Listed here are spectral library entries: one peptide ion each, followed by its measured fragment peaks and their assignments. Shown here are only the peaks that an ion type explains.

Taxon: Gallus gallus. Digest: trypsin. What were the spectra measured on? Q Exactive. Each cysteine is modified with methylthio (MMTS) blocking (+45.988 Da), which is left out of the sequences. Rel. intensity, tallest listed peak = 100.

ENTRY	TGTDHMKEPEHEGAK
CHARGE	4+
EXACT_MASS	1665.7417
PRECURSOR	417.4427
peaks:
• 102.055(33) "immonium E"
• 110.072(100) "immonium H"
• 131.081(37) "a2"
• 147.112(72) "y1"
• 159.077(35) "b2"
• 271.140(27) "y5(2+)"
• 384.184(60) "y7(2+)"
• 404.216(20) "y4"
• 431.542(28) "y11(3+)"
• 439.703(23) "y8-H2O(2+)"
• 469.884(18) "y12(3+)"
• 503.566(28) "y13(3+)"
• 522.572(78) "y14(3+)"
• 541.268(39) "y5"
• 646.798(16) "y11(2+)"
• 670.305(20) "y6"
• 767.368(54) "y7"
Confidence: firm

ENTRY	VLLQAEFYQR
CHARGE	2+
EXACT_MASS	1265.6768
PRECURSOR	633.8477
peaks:
• 101.071(21) "immonium Q"
• 120.080(43) "immonium F"
• 136.076(48) "immonium Y"
• 175.119(25) "y1"
• 462.221(22) "y7-H2O(2+)"
• 466.242(14) "y3"
• 613.309(29) "y4"
• 742.352(35) "y5"
• 813.389(100) "y6"
• 924.425(30) "y7-NH3"
• 941.448(62) "y7"
• 1054.534(65) "y8"
Confidence: firm

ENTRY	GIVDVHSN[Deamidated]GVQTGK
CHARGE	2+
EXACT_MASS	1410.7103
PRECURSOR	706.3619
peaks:
• 101.071(34) "immonium Q"
• 110.071(77) "immonium H"
• 143.118(88) "a2"
• 147.113(48) "y1"
• 171.113(93) "b2"
• 204.135(47) "y2"
• 237.134(18) "int VH"
• 270.181(22) "b3"
• 305.183(59) "y3"
• 385.209(54) "b4"
• 416.216(18) "y4-NH3"
• 433.242(14) "y4"
• 464.727(60) "y9(2+)"
• 571.775(19) "y11(2+)"
• 589.337(49) "y6"
• 791.389(86) "y8"
• 910.433(22) "y9-H2O"
• 928.447(100) "y9"
• 1027.514(17) "y10"
• 1142.536(26) "y11"
Confidence: firm